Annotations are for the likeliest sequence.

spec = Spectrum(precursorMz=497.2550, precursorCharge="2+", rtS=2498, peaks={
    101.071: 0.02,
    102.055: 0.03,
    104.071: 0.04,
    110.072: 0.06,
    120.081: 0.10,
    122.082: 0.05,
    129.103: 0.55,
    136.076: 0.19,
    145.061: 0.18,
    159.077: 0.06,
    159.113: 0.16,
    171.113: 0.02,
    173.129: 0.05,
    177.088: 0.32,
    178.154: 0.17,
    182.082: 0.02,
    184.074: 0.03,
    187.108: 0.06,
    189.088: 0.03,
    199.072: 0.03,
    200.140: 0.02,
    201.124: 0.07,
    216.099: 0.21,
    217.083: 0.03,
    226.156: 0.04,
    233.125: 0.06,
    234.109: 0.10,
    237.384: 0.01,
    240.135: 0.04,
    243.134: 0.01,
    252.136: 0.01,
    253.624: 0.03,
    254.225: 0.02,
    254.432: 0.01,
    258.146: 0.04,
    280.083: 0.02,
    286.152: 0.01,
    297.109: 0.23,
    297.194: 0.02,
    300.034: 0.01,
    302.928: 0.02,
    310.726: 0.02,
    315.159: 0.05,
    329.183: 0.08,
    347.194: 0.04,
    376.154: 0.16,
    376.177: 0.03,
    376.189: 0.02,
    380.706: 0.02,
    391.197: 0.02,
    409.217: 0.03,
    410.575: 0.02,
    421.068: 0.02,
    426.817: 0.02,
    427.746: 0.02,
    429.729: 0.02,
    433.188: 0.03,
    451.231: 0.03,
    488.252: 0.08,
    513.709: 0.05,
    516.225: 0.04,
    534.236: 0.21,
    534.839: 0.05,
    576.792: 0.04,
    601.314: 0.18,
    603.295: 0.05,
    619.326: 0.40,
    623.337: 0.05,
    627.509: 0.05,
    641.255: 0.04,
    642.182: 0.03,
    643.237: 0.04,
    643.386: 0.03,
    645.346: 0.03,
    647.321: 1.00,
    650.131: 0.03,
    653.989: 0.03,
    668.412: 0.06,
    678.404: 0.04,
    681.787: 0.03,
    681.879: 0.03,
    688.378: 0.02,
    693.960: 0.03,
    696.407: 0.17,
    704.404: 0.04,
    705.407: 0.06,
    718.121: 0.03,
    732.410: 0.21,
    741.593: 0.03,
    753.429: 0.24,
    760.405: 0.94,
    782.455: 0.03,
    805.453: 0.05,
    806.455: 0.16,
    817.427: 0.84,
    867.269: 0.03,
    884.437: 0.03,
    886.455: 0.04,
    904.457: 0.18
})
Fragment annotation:
- 647.321: b5
- 760.405: b6
- 817.427: b7
- 619.326: a5
- 177.088: y2
- 753.429: b7-CH4SO
- 534.236: b4
- 216.099: y3-H2O
- 732.410: a6
- 904.457: b8
- 145.061: internal-GS
- 696.407: b6-CH4SO
- 234.109: y3
- 329.183: y4-H2O
- 488.252: parent-H2O^2
- 159.077: y2-H2O
- 315.159: b5-H2O^2
- 516.225: b4-H2O
- 886.455: b8-H2O
- 258.146: internal-LGS
- 347.194: y4
- 240.135: internal-LGS-H2O
- 102.055: imm E
- 433.188: b3
- 409.217: b7^2
- 171.113: internal-LG
- 380.706: b6^2
- 286.152: b2
Candidates:
1) REM[Oxidation]TILGSA | very high
Calculated mass: 992.4961 Da; Error: -0.6 ppm; Explained intensity: 59%; Bonds covered: 7 of 8; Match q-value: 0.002; From protein: Heat shock 70 kDa protein 13 (HSPA13, P48723); Protein positions: 3-11; Protein's organism: Homo sapiens

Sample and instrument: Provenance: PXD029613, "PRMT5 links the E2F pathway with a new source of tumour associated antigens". Sample species: Homo sapiens. Conditions of this sample: strain: HCT116; material: colon cancer cells. Protease: none. Run on Orbitrap Fusion Lumos.